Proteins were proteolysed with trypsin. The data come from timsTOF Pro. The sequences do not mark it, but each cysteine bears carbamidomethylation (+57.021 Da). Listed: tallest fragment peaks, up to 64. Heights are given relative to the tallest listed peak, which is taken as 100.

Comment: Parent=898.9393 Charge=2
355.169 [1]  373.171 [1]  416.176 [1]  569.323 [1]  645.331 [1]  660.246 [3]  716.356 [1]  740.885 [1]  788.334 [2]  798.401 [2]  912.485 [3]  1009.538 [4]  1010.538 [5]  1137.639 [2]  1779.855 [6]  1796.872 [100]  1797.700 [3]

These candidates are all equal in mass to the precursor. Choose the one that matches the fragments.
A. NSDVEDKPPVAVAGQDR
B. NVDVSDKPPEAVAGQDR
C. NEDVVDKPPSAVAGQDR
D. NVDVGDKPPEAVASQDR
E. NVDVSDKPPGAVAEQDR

Final answer: A, NSDVEDKPPVAVAGQDR.

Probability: 0.99
Labelled peaks: y6 = 645.331, y7 = 716.356, y9 = 912.485, y10 = 1009.538, y11 = 1137.639, y11^2 = 569.323, y14^2 = 740.885, y15^2 = 798.401, b4 = 416.176, b6 = 660.246, b7 = 788.334, precursor = 1796.872